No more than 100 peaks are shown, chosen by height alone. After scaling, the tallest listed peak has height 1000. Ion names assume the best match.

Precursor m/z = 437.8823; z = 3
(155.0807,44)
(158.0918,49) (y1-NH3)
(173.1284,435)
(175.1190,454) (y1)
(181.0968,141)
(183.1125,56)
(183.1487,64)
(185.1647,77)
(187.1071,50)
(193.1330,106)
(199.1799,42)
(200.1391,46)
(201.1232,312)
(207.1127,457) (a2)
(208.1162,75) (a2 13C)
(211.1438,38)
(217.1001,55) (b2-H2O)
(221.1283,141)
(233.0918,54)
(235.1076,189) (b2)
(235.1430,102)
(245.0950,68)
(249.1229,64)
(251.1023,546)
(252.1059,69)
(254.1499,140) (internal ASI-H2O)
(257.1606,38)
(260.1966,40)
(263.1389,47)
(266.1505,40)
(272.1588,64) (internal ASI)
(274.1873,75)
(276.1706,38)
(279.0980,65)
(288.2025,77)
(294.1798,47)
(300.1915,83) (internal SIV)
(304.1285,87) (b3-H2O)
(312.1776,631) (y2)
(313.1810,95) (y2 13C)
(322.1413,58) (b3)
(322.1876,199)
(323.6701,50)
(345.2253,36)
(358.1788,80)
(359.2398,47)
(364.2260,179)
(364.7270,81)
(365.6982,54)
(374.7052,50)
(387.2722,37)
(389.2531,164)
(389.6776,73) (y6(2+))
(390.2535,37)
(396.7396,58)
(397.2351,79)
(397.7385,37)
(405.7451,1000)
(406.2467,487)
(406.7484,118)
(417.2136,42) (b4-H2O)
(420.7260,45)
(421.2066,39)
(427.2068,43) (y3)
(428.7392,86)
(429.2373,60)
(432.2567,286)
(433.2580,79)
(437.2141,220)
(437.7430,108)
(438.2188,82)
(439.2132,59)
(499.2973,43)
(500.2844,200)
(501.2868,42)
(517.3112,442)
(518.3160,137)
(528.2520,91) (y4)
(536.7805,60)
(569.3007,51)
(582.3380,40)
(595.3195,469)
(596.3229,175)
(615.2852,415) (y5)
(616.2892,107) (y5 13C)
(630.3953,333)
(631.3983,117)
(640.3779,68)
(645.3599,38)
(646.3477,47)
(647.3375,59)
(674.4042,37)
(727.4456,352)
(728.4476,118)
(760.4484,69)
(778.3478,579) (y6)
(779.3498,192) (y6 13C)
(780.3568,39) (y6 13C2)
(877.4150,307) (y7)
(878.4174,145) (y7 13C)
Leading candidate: YASIVYSTDHR, probability 0.99
Chemical formula: C58H86N16O19
Precursor mass error: -0.3 ppm
Share of listed intensity explained: 32%
Cleavages seen: 9 of 10
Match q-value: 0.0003
Organism: Aquifex aeolicus
Observed mass: 1310.625 Da

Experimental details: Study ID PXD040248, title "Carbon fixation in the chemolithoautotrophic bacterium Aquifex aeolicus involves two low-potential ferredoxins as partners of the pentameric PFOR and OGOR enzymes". Sample organism: Aquifex aeolicus. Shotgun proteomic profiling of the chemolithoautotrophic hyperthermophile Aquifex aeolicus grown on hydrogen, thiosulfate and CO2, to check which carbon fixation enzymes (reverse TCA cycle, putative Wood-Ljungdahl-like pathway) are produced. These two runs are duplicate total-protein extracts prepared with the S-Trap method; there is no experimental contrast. The sample: strain: VF5; material: cells; medium: SME mineral medium with thiosulfate under H2/CO2; time: late exponential phase; extract: total protein extract (5% SDS), S-Trap digestion. Digestion protease: trypsin. The instrument in this experiment was Q Exactive; ions were fragmented by HCD.